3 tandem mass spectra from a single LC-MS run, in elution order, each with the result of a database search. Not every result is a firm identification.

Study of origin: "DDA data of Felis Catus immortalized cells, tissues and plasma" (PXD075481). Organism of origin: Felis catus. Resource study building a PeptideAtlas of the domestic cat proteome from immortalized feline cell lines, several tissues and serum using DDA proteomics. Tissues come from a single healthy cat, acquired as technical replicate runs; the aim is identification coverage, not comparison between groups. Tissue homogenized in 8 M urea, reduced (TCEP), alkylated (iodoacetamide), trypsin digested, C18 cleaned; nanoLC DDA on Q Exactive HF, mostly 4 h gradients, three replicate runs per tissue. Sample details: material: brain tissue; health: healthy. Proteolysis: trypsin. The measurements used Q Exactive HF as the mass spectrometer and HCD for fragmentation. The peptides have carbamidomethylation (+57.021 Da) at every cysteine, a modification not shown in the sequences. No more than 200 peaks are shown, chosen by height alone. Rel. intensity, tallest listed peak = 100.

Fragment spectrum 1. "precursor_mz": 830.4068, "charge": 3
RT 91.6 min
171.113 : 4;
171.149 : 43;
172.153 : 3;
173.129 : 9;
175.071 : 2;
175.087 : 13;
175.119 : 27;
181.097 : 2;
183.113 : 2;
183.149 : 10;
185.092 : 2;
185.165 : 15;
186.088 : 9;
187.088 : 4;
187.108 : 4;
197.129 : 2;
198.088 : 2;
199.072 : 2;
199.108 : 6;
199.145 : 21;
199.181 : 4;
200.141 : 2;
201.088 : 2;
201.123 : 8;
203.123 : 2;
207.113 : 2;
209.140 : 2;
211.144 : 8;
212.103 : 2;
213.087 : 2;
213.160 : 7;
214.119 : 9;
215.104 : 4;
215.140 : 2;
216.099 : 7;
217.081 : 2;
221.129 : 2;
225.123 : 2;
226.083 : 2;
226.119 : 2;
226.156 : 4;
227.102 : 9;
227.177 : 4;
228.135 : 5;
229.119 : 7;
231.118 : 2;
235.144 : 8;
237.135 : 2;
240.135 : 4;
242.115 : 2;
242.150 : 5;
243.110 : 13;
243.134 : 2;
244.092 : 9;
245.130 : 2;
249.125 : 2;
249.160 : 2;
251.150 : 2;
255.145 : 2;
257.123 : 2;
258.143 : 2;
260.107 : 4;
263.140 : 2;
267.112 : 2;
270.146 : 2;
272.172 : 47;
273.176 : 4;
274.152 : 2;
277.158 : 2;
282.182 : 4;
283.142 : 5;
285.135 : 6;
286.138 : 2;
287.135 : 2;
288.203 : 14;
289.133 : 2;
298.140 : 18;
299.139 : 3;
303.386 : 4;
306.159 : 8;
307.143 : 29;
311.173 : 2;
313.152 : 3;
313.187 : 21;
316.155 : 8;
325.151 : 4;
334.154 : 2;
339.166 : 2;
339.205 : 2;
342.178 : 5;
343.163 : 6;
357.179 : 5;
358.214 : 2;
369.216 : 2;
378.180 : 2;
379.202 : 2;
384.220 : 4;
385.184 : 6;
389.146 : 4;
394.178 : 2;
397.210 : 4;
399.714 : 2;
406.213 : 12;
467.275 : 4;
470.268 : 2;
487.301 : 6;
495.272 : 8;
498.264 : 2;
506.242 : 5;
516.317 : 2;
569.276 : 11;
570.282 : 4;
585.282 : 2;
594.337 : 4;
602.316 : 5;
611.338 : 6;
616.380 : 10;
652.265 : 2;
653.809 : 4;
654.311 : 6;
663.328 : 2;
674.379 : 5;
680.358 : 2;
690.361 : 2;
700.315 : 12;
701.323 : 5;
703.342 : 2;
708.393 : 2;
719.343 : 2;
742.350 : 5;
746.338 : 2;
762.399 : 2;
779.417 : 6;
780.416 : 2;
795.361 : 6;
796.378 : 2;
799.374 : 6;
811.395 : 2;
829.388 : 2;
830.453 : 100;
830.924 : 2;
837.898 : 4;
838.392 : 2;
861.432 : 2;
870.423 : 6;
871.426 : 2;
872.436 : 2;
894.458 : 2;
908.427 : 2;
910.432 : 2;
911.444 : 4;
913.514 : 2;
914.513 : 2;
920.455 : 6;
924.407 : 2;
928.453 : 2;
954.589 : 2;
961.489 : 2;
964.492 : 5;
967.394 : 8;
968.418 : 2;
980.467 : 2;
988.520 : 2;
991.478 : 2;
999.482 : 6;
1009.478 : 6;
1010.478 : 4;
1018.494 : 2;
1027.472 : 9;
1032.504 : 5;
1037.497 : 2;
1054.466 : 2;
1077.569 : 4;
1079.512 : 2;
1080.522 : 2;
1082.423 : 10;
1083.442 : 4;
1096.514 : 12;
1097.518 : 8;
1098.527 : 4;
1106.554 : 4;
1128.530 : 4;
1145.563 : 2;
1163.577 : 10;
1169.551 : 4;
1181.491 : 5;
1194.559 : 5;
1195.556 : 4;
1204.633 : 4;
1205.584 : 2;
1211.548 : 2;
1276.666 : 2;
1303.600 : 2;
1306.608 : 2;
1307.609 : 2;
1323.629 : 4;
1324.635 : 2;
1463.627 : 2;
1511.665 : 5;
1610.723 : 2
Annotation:
y2+: 307.143
y3+: 406.213
y4+: 569.276
y5+: 700.315
y7+: 870.423
y9+: 1096.514
y10+: 1211.548
y13+: 1511.665
y14+: 1610.723
b2+: 199.145
b3+: 313.187
b4+: 384.220
y2-H2O+: 289.133
a2+: 171.149
int. API: 282.182
int. NAP: 283.142
int. PEA: 298.140
int. PIF: 358.214
int. VMY: 394.178
int. PEAV: 397.210
int. PIFH: 495.272
int. PIFHV: 594.337
a2+ 13C: 172.153
y4+ 13C: 570.282
y5+ 13C: 701.323
y7+ 13C: 871.426
y7+ 13C2: 872.436
y9+ 13C: 1097.518
y9+ 13C2: 1098.527
Proposed peptide: VVNAPIFHVNADDPEAVMYVCK with an M+1 precursor (fairly high); or VVNAPIFHVN(deam)ADDPEAVMYVCK (very low)

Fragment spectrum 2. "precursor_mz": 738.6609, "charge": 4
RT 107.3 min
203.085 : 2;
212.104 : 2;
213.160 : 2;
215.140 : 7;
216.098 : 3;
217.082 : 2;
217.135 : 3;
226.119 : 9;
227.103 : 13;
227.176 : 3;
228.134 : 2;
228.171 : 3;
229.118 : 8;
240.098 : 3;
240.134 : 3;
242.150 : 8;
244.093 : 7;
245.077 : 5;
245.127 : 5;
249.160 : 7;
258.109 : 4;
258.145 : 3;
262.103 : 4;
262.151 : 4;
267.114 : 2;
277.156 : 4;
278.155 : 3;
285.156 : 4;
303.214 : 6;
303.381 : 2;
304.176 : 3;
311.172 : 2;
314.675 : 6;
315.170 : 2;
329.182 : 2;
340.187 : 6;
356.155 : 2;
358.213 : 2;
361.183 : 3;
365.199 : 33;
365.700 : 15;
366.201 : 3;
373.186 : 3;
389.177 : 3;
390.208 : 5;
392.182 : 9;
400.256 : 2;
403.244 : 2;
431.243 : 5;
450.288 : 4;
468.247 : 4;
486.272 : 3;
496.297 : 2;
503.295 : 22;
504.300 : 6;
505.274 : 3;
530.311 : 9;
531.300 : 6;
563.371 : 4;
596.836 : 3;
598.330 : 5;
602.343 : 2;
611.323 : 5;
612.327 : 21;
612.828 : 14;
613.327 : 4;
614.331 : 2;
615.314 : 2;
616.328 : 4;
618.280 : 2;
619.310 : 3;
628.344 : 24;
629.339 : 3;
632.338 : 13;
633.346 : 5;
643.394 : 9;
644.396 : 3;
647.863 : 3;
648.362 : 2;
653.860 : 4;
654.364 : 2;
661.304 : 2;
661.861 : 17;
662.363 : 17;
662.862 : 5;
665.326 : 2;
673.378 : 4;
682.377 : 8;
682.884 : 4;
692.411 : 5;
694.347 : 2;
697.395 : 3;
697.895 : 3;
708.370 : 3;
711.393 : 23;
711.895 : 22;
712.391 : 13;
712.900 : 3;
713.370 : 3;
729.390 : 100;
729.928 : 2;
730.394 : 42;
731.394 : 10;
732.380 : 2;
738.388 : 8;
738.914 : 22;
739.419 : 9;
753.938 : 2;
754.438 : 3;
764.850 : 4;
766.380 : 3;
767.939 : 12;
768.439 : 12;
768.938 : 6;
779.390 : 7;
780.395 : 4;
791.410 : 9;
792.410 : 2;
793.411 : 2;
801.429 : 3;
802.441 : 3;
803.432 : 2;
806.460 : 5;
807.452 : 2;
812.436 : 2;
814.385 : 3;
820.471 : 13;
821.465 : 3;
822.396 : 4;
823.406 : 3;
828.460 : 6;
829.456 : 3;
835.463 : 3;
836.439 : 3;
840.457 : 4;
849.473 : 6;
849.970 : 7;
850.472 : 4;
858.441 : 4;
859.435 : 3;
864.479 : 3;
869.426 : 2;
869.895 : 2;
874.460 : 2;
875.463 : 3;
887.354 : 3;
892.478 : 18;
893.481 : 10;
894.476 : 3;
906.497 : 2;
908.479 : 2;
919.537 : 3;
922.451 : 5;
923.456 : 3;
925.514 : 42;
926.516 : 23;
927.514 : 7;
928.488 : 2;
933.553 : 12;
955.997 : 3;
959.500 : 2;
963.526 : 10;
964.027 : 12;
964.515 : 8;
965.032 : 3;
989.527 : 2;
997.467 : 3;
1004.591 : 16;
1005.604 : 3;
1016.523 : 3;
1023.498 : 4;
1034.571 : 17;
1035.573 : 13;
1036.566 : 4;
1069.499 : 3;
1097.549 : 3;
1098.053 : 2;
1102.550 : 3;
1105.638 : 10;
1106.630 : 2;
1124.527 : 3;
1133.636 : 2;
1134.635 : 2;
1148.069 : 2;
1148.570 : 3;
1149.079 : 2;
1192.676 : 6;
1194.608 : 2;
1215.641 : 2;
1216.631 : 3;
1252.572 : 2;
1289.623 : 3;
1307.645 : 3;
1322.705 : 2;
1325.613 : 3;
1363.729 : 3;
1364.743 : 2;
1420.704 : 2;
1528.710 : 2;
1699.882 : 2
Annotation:
y2+: 262.151
y3+: 390.208
y4+: 503.295
y5+: 632.338
y6+: 729.390
y6++: 365.199
y7+: 828.460
y8+: 925.514
b2+: 228.171
b4+: 400.256
b6+: 616.328
b7+: 779.390
b8+: 892.478
b9+: 989.527
b11++: 612.327
b12+: 1322.705
b12++: 661.861
b13++: 711.393
b14++: 767.939
b15++: 849.473
b17++: 963.526
y2-NH3+: 245.127
y3-NH3+: 373.186
y4-NH3+: 486.272
y5-NH3+: 615.314
y8-NH3+: 908.479
b8-NH3+: 875.463
b15-H2O++: 840.457
b22-NH3++: 1215.641
a8+: 864.479
int. VI: 213.160
int. QS: 216.098
int. SE: 217.082
int. PE: 227.103
int. ID: 229.118
int. IQ: 242.150
int. YL-CO: 249.160
int. YL: 277.156
int. IQS-H2O: 311.172
int. IQS: 329.182
int. PEI: 340.187
int. YID: 392.182
int. PPHV: 431.243
int. PEIQ: 468.247
int. PPHVV: 530.311
int. PPHVVI: 643.394
y6++ 13C: 365.700
y6++ 13C2: 366.201
y4+ 13C: 504.300
b11++ 13C: 612.828
b11++ 13C2: 613.327
y5+ 13C: 633.346
int. PPHVVI 13C: 644.396
b12++ 13C: 662.363
b12++ 13C2: 662.862
b13++ 13C: 711.895
b13++ 13C2: 712.391
y6+ 13C: 730.394
y6+ 13C2: 731.394
b14++ 13C: 768.439
b14++ 13C2: 768.938
b7+ 13C: 780.395
y7+ 13C: 829.456
b15++ 13C: 849.970
b15++ 13C2: 850.472
b8+ 13C: 893.481
y8+ 13C: 926.516
y8+ 13C2: 927.514
b17++ 13C: 964.027
Proposed peptide: KVTASEYLPPHVVIYIDVPVPEIQSR with an M+2 precursor (high)

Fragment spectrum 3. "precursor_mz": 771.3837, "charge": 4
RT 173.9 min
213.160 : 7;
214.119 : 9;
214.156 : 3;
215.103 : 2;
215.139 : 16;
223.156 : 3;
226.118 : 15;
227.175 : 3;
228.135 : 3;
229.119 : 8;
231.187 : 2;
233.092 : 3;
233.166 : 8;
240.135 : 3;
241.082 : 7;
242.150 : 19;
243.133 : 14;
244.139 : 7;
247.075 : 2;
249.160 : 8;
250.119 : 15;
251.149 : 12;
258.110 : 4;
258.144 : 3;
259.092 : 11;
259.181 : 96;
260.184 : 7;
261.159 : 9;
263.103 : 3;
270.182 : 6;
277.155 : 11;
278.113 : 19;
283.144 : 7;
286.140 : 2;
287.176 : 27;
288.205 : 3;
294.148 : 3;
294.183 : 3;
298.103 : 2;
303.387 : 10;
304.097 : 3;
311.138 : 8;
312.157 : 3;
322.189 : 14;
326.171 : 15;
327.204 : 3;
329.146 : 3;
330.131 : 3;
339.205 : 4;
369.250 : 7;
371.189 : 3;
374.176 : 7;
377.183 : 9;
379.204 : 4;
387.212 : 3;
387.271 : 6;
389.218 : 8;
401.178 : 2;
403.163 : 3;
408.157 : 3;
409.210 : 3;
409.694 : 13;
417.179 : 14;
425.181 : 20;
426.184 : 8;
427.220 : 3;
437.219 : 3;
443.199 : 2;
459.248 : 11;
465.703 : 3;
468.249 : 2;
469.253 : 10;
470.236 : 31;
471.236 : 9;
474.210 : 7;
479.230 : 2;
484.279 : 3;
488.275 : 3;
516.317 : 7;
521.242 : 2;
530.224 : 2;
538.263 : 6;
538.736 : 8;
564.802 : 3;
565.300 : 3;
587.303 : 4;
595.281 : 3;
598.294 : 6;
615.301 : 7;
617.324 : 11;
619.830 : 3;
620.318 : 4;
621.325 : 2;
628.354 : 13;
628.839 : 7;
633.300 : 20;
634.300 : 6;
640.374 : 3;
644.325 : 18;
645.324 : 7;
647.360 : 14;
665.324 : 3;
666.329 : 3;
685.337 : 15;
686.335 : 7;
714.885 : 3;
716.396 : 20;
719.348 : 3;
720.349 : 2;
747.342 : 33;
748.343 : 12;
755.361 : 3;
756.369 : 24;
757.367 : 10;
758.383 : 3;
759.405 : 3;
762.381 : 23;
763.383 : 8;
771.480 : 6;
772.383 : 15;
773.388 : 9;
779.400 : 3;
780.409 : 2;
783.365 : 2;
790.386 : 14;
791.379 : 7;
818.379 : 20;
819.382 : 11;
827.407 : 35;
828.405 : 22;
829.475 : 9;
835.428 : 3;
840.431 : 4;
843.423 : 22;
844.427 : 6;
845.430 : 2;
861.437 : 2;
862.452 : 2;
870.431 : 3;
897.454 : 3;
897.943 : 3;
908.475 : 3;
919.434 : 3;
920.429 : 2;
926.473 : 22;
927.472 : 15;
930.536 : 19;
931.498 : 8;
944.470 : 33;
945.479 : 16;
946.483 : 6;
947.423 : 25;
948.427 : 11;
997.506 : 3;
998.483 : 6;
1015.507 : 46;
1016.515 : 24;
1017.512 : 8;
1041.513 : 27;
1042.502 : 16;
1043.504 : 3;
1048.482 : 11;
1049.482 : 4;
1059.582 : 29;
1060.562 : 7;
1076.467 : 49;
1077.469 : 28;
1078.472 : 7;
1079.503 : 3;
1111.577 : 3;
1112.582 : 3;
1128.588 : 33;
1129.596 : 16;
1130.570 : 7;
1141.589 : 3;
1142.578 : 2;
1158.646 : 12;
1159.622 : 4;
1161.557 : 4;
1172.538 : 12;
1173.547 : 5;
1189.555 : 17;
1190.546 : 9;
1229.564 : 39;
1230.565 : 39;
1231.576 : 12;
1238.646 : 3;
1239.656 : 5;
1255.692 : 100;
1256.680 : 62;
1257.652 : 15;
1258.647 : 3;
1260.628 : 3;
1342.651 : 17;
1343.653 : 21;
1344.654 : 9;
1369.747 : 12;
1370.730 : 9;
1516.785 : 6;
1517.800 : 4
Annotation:
y2+: 322.189
y3+: 459.248
y4+: 587.303
y5+: 644.325
y7+: 843.423
y8+: 944.470
y9+: 1015.507
y10+: 1128.588
y10++: 564.802
y11++: 628.839
y12+: 1369.747
y13+: 1516.785
y14++: 840.431
y15++: 897.943
y20+++: 779.400
y23++++: 686.335
b4+: 470.236
b5+: 633.300
b6+: 747.342
b6++: 374.176
b7+: 818.379
b7++: 409.694
b8+: 947.423
b8++: 474.210
b9+: 1076.467
b9++: 538.736
b10+: 1189.555
b10++: 595.281
y6-NH3+: 755.361
y8-H2O+: 926.473
y9-H2O+: 997.506
y9-NH3+: 998.483
y10-NH3+: 1111.577
y11-H2O+: 1238.646
y11-H2O++: 619.830
y11-NH3++: 620.318
b7-NH3++: 401.178
b8-NH3++: 465.703
b9-NH3++: 530.224
b10-NH3+: 1172.538
a6+: 719.348
a7+: 790.386
a10+: 1161.557
int. AEE: 330.131
int. FLQ: 389.218
b4+ 13C: 471.236
y10++ 13C: 565.300
b5+ 13C: 634.300
y5+ 13C: 645.324
a6+ 13C: 720.349
b6+ 13C: 748.343
b7+ 13C: 819.382
y7+ 13C: 844.427
y7+ 13C2: 845.430
y8-H2O+ 13C: 927.472
y8+ 13C: 945.479
y8+ 13C2: 946.483
b8+ 13C: 948.427
y9+ 13C: 1016.515
y9+ 13C2: 1017.512
b9+ 13C: 1077.469
b9+ 13C2: 1078.472
y10-NH3+ 13C: 1112.582
y10+ 13C: 1129.596
b10-NH3+ 13C: 1173.547
y13+ 13C: 1517.800
Proposed peptide: RSPEYNAEELVN(deam)YFLQLATAQGQHFR (low); or RSPEYNAEELVNYFLQLATAQGQHFR with an M+1 precursor (very low)